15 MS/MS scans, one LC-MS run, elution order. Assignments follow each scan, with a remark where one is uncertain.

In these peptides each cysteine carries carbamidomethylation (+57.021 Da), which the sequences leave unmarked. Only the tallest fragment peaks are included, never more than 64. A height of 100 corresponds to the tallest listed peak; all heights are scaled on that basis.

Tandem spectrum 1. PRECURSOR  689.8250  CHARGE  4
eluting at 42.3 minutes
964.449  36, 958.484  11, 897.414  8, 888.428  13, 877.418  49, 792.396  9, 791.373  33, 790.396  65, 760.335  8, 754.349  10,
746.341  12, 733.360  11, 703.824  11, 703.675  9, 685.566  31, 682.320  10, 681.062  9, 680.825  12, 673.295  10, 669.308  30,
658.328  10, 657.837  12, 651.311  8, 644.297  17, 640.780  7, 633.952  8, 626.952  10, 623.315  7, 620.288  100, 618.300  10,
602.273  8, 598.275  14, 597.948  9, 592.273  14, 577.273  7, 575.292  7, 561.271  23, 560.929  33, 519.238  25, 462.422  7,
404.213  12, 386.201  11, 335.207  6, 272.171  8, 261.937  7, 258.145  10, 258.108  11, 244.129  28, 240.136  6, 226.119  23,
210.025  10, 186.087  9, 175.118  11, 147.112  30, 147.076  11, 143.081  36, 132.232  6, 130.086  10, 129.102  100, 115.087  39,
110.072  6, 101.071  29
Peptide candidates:
  AADKPADQGAEKHEGTGQSSGITDQEK via the M+1 peak	highly likely
PTMs: none
What each peak is:
129.102  y1-H2O
620.288  y5
790.396  y7
877.418  y8
115.087  a2
143.081  b2
964.449  y9
147.112  y1
669.308  b7
101.071  imm. Q
244.129  internal-DK
519.238  y4
404.213  y3
746.341  b23 3+
386.201  b4
258.108  b3
733.360  y6
626.952  b19 3+
130.086  y1-NH3
258.145  y2-H2O
186.087  internal-QG
597.948  b18 3+
602.273  y5-H2O
651.311  b7-H2O
110.072  imm. H

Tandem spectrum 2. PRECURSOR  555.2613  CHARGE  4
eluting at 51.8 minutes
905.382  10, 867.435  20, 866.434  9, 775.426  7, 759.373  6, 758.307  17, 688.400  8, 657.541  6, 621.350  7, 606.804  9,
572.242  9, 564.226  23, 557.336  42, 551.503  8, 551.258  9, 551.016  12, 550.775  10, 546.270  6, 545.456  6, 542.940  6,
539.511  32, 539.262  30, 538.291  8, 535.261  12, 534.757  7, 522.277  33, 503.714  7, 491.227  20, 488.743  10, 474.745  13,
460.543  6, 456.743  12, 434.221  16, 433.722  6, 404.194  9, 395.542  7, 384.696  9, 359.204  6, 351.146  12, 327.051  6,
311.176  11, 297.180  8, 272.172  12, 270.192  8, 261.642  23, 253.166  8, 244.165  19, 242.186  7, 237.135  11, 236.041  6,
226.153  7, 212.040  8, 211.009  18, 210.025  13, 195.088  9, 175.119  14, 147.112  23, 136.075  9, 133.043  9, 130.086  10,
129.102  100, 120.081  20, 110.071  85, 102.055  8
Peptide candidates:
  LRHDVM[Oxidation]AHVHTFGHCCPK	almost certain
PTMs: oxidation on M6
What each peak is:
129.102  y1-H2O
110.071  imm. H
522.277  b4
539.511  precursor-CH4SO 4+ 13C
539.262  precursor-CH4SO 4+
261.642  b4 2+
564.226  y4
147.112  y1
120.081  imm. F
244.165  y2
758.307  y6
351.146  y5 2+
311.176  b5 2+
488.743  b8 2+
130.086  y1-NH3
905.382  y7
133.043  imm. C(cam)
384.696  b6 2+
404.194  y3
606.804  b10 2+
572.242  y9 2+
270.192  b2
253.166  b2-NH3
226.153  y2-H2O
621.350  b5
503.714  y8 2+
460.543  y11 3+
759.373  b13 2+

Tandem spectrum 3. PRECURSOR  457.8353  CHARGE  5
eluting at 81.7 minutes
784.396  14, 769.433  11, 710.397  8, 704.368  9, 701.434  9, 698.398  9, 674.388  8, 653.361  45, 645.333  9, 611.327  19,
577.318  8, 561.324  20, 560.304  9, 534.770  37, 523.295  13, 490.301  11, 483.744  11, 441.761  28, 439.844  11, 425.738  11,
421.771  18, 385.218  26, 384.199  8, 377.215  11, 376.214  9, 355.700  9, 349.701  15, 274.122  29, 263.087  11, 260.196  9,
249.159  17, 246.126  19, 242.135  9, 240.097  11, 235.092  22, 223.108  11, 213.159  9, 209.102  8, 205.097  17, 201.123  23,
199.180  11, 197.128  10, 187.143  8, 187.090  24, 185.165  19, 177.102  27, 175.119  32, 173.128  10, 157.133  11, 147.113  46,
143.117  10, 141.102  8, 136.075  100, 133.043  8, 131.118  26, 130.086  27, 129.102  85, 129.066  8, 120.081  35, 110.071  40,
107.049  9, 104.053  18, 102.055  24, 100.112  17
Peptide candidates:
  LCLTLHNNEGSYLAHTQGKK via the M+1 peak	more likely than not
  LCLTLHNN[Deamidated]EGSYLAHTQGKK	less likely
  LCLTLHN[Deamidated]NEGSYLAHTQGKK	less likely
What each peak is (first sequence):
136.075  imm. Y
129.102  y1-H2O
147.113  y1
110.071  imm. H
274.122  b2
441.761  y8 2+
130.086  y1-NH3
385.218  y7 2+
102.055  imm. E
246.126  a2
349.701  y6 2+
523.295  y9 2+
483.744  b8 2+
769.433  y7
376.214  y7-H2O 2+
698.398  y6
133.043  imm. C(cam)

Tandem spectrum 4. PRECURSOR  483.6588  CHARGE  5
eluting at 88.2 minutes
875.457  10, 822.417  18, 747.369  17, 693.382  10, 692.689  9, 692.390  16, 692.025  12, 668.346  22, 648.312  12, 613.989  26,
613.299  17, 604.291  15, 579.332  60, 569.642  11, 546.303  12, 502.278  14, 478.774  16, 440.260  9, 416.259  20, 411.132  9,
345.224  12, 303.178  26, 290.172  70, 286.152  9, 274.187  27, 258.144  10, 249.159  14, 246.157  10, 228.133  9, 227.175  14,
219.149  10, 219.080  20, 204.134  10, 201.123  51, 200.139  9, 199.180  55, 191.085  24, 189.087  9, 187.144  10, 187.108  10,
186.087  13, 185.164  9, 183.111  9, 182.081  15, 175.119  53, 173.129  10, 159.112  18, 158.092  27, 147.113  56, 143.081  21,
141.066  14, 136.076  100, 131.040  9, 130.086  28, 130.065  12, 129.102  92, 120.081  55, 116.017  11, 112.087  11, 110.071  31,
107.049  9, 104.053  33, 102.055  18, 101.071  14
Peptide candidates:
  LLNAYDEHQTLLKEQDSLKR	highly likely
PTMs: none
What each peak is:
136.076  imm. Y
199.180  a2
175.119  y1
110.071  imm. H
158.092  y1-NH3
613.989  y15 3+
668.346  y16 3+
102.055  imm. E
227.175  b2
502.278  y8 2+
101.071  imm. Q
692.025  y17 3+
112.087  imm. R-NH3
875.457  y7
200.139  y3-NH3 2+

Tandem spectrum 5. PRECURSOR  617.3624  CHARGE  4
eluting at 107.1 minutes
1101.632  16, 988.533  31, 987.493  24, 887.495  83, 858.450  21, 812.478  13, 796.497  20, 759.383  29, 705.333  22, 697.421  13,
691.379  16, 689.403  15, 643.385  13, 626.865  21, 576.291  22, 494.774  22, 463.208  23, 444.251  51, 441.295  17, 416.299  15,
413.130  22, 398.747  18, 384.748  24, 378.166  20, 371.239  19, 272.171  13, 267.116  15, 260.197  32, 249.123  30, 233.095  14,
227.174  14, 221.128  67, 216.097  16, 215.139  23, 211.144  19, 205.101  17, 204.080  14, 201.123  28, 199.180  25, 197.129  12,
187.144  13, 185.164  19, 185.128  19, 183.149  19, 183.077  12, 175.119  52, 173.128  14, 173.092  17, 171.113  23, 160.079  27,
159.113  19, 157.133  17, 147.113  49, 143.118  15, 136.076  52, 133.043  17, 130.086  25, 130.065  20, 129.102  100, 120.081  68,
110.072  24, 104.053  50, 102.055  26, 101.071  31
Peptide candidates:
  AKRPLMVLGSQALLTPTSADKLR	highly likely
PTMs: none
What each peak is:
887.495  y8
175.119  y1
444.251  y8 2+
104.053  imm. M
101.071  imm. Q
988.533  y9
494.774  y9 2+
626.865  b12 2+
796.497  b7
398.747  b7 2+
1101.632  y10
689.403  y6
416.299  y3
697.421  b6
643.385  y12 2+

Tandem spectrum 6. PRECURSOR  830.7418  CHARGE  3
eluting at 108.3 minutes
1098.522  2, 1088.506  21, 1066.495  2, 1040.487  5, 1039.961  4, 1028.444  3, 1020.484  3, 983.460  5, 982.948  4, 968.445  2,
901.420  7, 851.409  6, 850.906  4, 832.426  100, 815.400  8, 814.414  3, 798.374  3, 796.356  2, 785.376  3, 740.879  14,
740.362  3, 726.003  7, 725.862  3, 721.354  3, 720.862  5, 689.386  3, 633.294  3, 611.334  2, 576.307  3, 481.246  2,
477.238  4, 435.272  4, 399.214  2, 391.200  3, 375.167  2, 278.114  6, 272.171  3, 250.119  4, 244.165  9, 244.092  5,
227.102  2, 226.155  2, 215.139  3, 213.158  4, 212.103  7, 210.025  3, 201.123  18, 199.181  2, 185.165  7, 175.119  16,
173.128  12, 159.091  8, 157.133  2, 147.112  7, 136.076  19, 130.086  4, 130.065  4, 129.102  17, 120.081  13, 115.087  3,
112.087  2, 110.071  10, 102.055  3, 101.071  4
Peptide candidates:
  SLLPNYTMEGERPEEGVAGGLNR via the M+1 peak	highly likely
PTMs: none
What each peak is:
1088.506  y20 2+
136.076  imm. Y
201.123  b2
175.119  y1
173.128  a2
901.420  y17 2+
726.003  y20 3+
851.409  y16 2+ 13C
720.862  y14 2+
850.906  y16 2+
982.948  y18 2+
102.055  imm. E
785.376  y15 2+
375.167  internal-PNY
112.087  imm. R-NH3

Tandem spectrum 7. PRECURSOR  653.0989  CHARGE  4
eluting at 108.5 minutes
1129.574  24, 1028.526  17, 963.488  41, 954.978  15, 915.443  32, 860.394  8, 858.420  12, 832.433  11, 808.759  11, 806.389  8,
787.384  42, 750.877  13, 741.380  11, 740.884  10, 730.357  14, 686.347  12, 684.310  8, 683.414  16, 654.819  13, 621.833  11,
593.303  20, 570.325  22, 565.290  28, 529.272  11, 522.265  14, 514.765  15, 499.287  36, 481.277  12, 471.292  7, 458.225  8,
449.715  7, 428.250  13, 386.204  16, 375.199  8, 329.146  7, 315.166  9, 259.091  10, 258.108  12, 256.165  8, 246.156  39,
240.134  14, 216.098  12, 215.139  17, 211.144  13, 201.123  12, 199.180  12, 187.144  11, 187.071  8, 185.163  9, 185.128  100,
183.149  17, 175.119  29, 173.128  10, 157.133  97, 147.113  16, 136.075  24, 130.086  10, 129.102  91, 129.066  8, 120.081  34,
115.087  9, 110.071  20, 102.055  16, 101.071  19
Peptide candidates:
  IAAGEKIPLSQEEITLQGHAFEAR via the M+1 peak	highly likely
PTMs: none
What each peak is:
185.128  b2
157.133  a2
787.384  y7
963.488  y17 2+
246.156  y2
120.081  imm. F
915.443  y8
175.119  y1
565.290  y10 2+
1129.574  y10
570.325  b6
110.071  imm. H
593.303  y5
101.071  imm. Q
183.149  internal-IP-CO
215.139  internal-IT
1028.526  y9
683.414  b7
386.204  internal-AGEK
102.055  imm. E
954.978  y17-NH3 2+
514.765  y9 2+
730.357  y6
522.265  y4
428.250  internal-GEKI
211.144  internal-IP
750.877  y13 2+
258.108  internal-QE
216.098  internal-SQ
201.123  internal-LS
858.420  y15 2+
686.347  y12 2+
187.144  internal-IT-CO
621.833  y11 2+
808.759  y22 3+
832.433  y23 3+
259.091  internal-EE
173.128  internal-LS-CO
315.166  internal-GEK
129.066  internal-AG
458.225  y8 2+
187.071  internal-GE
375.199  y3
806.389  y14-NH3 2+
256.165  b3
449.715  y8-NH3 2+
329.146  internal-AAGE

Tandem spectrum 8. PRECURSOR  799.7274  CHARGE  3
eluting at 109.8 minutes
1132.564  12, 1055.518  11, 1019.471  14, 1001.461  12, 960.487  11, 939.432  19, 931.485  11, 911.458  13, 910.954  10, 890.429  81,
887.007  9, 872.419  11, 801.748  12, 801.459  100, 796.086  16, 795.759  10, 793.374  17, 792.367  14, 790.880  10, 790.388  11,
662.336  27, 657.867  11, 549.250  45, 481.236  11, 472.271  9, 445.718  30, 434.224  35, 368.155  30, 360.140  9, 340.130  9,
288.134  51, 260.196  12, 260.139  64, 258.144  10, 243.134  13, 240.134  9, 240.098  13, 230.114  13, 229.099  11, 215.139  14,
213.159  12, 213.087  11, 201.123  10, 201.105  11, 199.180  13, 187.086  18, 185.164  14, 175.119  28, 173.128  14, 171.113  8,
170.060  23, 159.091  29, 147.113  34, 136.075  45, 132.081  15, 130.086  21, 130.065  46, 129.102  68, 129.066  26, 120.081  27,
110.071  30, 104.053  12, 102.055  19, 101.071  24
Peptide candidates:
  TWTQTYKEQVLEPMLN[Deamidated]GTEK	highly likely
PTMs: deamidation on N16
What each peak is:
890.429  y8
129.102  y1-H2O
260.139  a2
288.134  b2
549.250  y5
136.075  imm. Y
434.224  y4
147.113  y1
445.718  y8 2+
159.091  imm. W
662.336  y6
101.071  imm. Q
130.086  y1-NH3
102.055  imm. E
793.374  y7
215.139  internal-LE-CO
1019.471  y9
185.164  internal-VL-CO
230.114  internal-TQ
243.134  internal-LE
213.159  internal-VL
104.053  imm. M
1132.564  y10
1001.461  y9-H2O
229.099  internal-PM
872.419  y8-H2O
201.105  internal-PM-CO
1055.518  y18 2+
258.144  y2-H2O

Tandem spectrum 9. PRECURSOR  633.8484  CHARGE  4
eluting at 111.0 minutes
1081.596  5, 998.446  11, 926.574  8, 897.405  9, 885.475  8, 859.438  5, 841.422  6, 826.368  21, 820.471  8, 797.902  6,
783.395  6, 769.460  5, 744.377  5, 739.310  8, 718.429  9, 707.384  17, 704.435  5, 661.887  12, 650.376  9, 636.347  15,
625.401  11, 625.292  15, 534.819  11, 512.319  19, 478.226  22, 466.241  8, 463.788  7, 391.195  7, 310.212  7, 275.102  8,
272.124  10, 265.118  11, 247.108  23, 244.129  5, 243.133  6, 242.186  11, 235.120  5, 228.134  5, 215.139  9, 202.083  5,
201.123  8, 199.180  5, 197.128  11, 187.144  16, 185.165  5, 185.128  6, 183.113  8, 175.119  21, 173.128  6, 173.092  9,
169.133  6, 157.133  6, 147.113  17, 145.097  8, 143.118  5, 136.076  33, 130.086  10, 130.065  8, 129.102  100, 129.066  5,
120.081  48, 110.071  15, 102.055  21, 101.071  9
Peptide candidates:
  KIPVLVQSKDDVIVTASNFSSER	highly likely
PTMs: none
What each peak is:
120.081  imm. F
478.226  y4
826.368  y7
102.055  imm. E
175.119  y1
625.292  y5
661.887  b12 2+
242.186  b2
998.446  y9
718.429  b13 2+
897.405  y8
101.071  imm. Q
391.195  y3
310.212  internal-IPV

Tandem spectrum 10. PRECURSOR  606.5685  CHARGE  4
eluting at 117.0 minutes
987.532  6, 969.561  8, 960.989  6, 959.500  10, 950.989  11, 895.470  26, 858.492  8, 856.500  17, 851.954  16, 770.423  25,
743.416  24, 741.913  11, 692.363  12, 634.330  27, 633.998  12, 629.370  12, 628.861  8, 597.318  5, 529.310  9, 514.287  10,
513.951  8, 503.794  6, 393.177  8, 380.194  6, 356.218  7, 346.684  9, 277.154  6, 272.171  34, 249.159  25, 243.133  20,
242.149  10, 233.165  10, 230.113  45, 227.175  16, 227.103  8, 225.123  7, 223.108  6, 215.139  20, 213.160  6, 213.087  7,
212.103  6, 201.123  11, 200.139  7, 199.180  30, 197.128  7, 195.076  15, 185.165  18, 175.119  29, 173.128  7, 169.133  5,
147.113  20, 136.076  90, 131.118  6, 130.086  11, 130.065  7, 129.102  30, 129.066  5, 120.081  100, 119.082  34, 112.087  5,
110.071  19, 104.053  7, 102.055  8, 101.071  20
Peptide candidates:
  TQYLQSYGPEHLLTFSNLRR	almost certain
PTMs: none
What each peak is:
120.081  imm. F
136.076  imm. Y
230.113  b2
199.180  internal-LL-CO
175.119  y1
895.470  y15 2+
249.159  internal-YL-CO
770.423  y13 2+
101.071  imm. Q
215.139  internal-LT
110.071  imm. H
227.175  internal-LL
851.954  y14 2+
741.913  y12 2+
950.989  y16-NH3 2+
242.149  internal-LQ
959.500  y16 2+
514.287  y13 3+ 13C
513.951  y13 3+
628.861  y10 2+
227.103  internal-PE
102.055  imm. E
393.177  b3
213.087  b2-NH3
197.128  internal-LT-H2O
277.154  internal-YL
380.194  internal-EHL
503.794  y8 2+
212.103  b2-H2O
112.087  imm. R-NH3
597.318  y15 3+

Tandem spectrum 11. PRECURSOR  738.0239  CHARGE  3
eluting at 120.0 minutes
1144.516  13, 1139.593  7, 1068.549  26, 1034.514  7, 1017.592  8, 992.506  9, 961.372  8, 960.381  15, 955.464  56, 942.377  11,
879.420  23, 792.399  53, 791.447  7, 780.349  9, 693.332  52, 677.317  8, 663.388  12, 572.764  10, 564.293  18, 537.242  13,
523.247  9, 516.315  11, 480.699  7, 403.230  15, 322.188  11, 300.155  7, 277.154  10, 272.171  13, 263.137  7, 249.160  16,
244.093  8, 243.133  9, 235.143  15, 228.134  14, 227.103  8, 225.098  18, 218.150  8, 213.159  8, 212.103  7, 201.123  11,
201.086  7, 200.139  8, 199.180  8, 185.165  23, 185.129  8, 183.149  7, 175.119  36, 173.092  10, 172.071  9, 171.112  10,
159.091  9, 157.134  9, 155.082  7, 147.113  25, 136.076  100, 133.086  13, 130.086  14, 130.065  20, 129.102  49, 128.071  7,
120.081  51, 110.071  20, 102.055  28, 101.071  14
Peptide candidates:
  EAGSQKDEN[Deamidated]LALYVENQFR	about even
  EAGSQ[Deamidated]KDENLALYVENQFR	less likely
What each peak is (first sequence):
136.076  imm. Y
955.464  y7
792.399  y6
693.332  y5
120.081  imm. F
175.119  y1
102.055  a1
1068.549  y8
564.293  y4
249.160  internal-LY-CO
960.381  b9
235.143  internal-YV-CO
101.071  imm. Q
1144.516  b11
537.242  b10 2+
322.188  y2
942.377  b9-H2O
572.764  b11 2+
173.092  a2
277.154  internal-LY
157.134  internal-LA-CO
185.129  internal-LA
244.093  internal-EN
300.155  internal-N[Deamidated]LA
201.086  b2
263.137  internal-YV
1139.593  y9
480.699  b9 2+

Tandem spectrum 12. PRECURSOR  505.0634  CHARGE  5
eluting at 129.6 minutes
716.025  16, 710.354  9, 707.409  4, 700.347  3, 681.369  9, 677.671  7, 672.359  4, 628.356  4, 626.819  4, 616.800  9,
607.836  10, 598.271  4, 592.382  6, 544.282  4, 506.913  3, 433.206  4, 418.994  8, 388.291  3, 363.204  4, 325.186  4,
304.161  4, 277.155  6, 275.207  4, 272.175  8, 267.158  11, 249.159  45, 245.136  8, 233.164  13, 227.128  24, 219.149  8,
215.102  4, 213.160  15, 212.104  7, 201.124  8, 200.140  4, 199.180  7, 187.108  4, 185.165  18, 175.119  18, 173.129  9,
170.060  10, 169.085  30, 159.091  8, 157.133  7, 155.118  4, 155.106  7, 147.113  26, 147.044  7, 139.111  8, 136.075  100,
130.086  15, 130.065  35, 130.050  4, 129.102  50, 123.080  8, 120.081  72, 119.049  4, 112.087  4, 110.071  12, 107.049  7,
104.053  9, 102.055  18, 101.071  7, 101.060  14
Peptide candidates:
  YIVN[Deamidated]GSHEANKLQDMLDGFIKK	about even
  YIVNGSHEANKLQDMLDGFIKK via the M+1 peak	less likely
  YIVNGSHEAN[Deamidated]KLQDMLDGFIKK	less likely
  YIVNGSHEANKLQ[Deamidated]DMLDGFIKK	less likely
What each peak is (first sequence):
136.075  imm. Y
120.081  imm. F
129.102  y1-H2O
249.159  a2
147.113  y1
102.055  imm. E
185.165  internal-IV-CO
716.025  y19 3+
130.086  y1-NH3
213.160  internal-IV
110.071  imm. H
104.053  imm. M
101.071  imm. Q
592.382  y5
277.155  b2
215.102  internal-VN[Deamidated]
433.206  internal-LDGF
707.409  y6
275.207  y2
187.108  internal-VN[Deamidated]-CO
388.291  y3

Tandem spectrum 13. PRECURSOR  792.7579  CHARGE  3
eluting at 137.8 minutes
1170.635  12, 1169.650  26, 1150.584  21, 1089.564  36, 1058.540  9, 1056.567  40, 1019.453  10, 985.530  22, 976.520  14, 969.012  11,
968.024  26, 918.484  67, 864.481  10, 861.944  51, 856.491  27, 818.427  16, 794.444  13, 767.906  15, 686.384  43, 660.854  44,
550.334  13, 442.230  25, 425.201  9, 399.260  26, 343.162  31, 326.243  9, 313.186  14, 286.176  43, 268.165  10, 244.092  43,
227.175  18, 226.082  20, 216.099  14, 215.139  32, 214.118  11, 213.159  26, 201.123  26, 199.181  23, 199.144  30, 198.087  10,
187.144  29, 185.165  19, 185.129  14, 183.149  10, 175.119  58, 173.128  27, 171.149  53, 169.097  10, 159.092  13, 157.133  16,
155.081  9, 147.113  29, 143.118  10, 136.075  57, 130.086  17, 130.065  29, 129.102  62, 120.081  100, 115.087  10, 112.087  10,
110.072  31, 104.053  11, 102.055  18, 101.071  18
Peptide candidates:
  VVNEVLSTVDFVAPDDRVVFR	highly likely
PTMs: none
What each peak is:
120.081  imm. F
918.484  y16 2+
175.119  y1
171.149  a2
861.944  y15 2+
660.854  y11 2+
1056.567  b10
1089.564  y19 2+
343.162  internal-VNE
199.144  b2
968.024  y17 2+
442.230  b4
985.530  y8-H2O
102.055  imm. E
818.427  y14 2+
767.906  y13 2+
313.186  b3
112.087  imm. R-NH3
268.165  internal-VAP
425.201  b4-NH3

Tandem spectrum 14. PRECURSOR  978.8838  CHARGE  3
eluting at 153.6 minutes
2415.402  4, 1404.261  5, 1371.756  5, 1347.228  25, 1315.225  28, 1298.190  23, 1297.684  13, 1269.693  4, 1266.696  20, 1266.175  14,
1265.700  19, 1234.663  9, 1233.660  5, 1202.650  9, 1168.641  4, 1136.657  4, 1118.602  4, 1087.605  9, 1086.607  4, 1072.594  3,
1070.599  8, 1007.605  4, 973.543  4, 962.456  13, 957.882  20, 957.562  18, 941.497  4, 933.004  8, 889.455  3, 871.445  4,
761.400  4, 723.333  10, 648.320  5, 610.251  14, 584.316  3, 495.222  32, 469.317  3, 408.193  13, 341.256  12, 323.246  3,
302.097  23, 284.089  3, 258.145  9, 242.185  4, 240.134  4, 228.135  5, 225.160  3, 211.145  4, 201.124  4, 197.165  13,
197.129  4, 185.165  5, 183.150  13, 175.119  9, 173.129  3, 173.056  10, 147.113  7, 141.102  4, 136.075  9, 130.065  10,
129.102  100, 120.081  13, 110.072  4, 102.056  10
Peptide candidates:
  KIVGAMVQIITYRDYLPLVLGPTAM[Oxidation]R	highly likely
PTMs: oxidation on M25
What each peak is:
1315.225  y24-CH4SO 2+
1347.228  y24 2+
1298.190  y23 2+ 13C
1297.684  y23 2+
341.256  b3
175.119  y1
1087.605  b19 2+
136.075  imm. Y
1070.599  y10
933.004  b16 2+
648.320  y6
1233.660  y21 2+
1371.756  b25-H2O 2+
228.135  internal-VGA
242.185  b2
1086.607  y19-CH4SO 2+
973.543  y9
941.497  y16 2+
1118.602  y19 2+
761.400  y7
323.246  b3-H2O
469.317  b5
584.316  y6-CH4SO
225.160  b2-NH3

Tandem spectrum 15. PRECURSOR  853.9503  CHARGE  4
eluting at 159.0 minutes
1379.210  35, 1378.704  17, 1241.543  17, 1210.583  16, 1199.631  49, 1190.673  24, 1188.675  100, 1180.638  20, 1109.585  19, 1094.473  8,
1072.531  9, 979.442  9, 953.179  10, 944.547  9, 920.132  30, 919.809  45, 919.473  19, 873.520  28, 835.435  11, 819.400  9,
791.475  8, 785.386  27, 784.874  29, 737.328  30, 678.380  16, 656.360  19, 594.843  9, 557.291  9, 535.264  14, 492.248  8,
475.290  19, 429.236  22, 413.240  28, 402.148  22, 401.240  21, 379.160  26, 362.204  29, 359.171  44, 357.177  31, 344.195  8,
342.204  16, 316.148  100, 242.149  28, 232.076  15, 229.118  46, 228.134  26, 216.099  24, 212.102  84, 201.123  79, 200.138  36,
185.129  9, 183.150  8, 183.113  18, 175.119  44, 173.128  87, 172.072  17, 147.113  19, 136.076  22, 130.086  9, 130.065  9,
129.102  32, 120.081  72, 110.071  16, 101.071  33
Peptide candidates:
  SLDIQVPNFPADETKGFHQVPFAPIVFIER via the M+1 peak	highly likely
PTMs: none
What each peak is:
1188.675  y10
316.148  b3
173.128  a2
212.102  internal-PN
201.123  b2
120.081  imm. F
1199.631  y21 2+
229.118  internal-LD
919.809  y24 3+ 13C
175.119  y1
359.171  internal-PNF
200.138  internal-QV-CO
1379.210  y24 2+ 13C
101.071  imm. Q
357.177  internal-DIQ
242.149  internal-IQ
873.520  y7
228.134  internal-QV
429.236  b4
401.240  a4
656.360  b6
919.473  y24 3+
183.113  b2-H2O
1378.704  y24 2+
110.071  imm. H
342.204  internal-LDI
557.291  b5
594.843  y10 2+
944.547  y8
819.400  b15-H2O 2+
344.195  internal-VPF

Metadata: Species sampled: Homo sapiens. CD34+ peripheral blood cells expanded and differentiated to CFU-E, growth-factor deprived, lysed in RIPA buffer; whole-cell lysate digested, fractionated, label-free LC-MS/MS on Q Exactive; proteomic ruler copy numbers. Experimental condition: strain: primary erythroid progenitor (CFU-E) cells; material: whole cell lysate; clinical group: healthy donor; treatment: unstimulated, growth factor deprived; method: label-free LC-MS/MS, Q Exactive. Peptides were generated by digestion with trypsin. Frag. method: HCD.